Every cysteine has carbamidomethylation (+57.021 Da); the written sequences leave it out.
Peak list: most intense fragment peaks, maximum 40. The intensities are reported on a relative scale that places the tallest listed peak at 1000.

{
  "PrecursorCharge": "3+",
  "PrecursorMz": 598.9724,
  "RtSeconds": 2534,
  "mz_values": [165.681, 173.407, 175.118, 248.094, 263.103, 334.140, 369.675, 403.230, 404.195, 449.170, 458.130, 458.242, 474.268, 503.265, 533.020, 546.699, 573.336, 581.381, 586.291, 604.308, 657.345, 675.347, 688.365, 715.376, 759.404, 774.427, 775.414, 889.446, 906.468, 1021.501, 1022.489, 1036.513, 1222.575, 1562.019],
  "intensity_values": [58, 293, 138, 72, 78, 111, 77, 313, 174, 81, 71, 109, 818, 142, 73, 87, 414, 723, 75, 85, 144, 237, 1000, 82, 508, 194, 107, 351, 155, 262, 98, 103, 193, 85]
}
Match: AGFQVTAVDFADVALDR
How sure: 0.99
Other possibilities: n/a
Modified residues: none | Calculated mass: 1793.8948 Da | Precursor error: +0.3 ppm | Explained intensity: 74% | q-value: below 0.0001 | From protein: Putative S-adenosyl-L-methionine-dependent methyltransferase TehB (tehB, A0A0D8FTD9) | Protein's organism: Ferrimicrobium acidiphilum | Order not shown by the fragments: A1-Q4, L15-D16
Marked peaks:
y1	175.12
internal-DF	263.10
internal-DFA	334.14
y3	403.23
b4	404.20
internal-DFAD	449.17
y4	474.27
b5	503.27
y5	573.34
b6-H2O	586.29
b6	604.31
b7-H2O	657.35
b7	675.35
y6	688.37
y7	759.40
b8	774.43
b9	889.45
y8	906.47
y9	1021.50
b10	1036.51
b12	1222.58

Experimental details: Sample from Ferrimicrobium acidiphilum DSM 19497. Sample details: strain: DSM 19497; material: cells. Protease for the digest: trypsin. Fragment spectra were generated by HCD and measured on Orbitrap Fusion.